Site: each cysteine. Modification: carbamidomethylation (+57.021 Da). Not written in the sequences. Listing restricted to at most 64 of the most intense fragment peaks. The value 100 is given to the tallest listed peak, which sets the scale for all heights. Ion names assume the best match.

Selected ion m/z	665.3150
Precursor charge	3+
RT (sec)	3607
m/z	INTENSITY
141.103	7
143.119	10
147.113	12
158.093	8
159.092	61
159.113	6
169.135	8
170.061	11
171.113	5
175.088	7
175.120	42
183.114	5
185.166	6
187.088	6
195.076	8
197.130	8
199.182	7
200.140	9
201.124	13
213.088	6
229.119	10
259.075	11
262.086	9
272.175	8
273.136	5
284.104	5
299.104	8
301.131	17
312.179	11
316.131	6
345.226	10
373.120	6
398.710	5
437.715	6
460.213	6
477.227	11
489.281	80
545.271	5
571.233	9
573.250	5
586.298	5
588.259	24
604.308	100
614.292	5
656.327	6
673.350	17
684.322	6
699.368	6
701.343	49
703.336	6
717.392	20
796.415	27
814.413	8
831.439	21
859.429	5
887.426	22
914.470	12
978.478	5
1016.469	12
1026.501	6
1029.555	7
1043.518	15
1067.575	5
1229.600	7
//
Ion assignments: 175.12 -> y1 +R | 345.23 -> y3 +GL | 489.28 -> y5 +GS | 604.31 -> y6 +D | 717.39 -> y7 +I | 831.44 -> y8 +N | 978.48 -> y9 +M(ox) | 588.26 -> b6 | 701.34 -> b7 +I | 887.43 -> b8 +W | 1016.47 -> b9 +E | 158.09 -> y1-NH3 | 586.30 -> y6-H2O | 814.41 -> y8-NH3 | 914.47 -> y9-CH4SO | 1043.52 -> y10-CH4SO | 1229.60 -> y11-CH4SO | 571.23 -> b6-NH3 | 684.32 -> b7-NH3 | 573.25 -> b10-H2O++ | 673.35 -> a7 | 859.43 -> a8 | 143.12 -> int. GL-CO | 171.11 -> int. GL | 201.12 -> int. ID-CO | 229.12 -> int. ID | 262.09 -> int. M(ox)N | 316.13 -> int. WE | 159.09 -> imm(W)
Shortlist: {"KGGGCQIWEM(ox)NIDGSGLR": 0.99}
Theoretical neutral mass: 1992.9146 Da; Mass error: +4.3 ppm; Backbone bonds with an ion: 10 of 17; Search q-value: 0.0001; Source protein: Hydrazine synthase subunit alpha (kuste2861, Q1Q0T2); Protein's organism: Kuenenia stuttgartiensis; Neutral mass: 1992.923 Da

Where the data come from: The study's record names Candidatus Kuenenia stuttgartensis and Candidatus Brocadia sapporoensis. Recorded for this sample: material: enrichment culture biomass. Proteins were proteolysed with trypsin. Run on Q Exactive, fragmented with HCD.